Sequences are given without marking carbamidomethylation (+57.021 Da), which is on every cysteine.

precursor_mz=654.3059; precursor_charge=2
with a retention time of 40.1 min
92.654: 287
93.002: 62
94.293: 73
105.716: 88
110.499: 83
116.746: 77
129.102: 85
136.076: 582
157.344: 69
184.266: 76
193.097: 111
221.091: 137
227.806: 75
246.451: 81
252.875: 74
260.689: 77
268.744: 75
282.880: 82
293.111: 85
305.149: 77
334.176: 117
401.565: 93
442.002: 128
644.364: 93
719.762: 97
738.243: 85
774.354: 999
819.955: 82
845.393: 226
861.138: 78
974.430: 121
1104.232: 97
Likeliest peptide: LGYEAPGCGVER
Conf.: 90%
Not ruled out: none close
Molecular formula: C55H86N16O19S
Monoisotopic mass: 1306.5976 Da
Mass error: -0.3 ppm
Intensity explained: 52%
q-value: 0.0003
Species: Sparus aurata
Order not shown by the fragments: L1-Y3, P6-R12
Identified fragments: 136.076 Y immonium; 193.097 GY-CO internal; 221.091 GY internal; 293.111 YE internal; 334.176 b3; 774.354 y7; 845.393 y8; 974.430 y9

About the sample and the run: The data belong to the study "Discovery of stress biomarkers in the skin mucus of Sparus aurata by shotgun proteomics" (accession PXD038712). The sample under study is from Sparus aurata. Recorded for this sample: material: skin mucus; treatment: hypoxia. The proteins underwent trypsin digestion. The mass spectrometer was Q Exactive.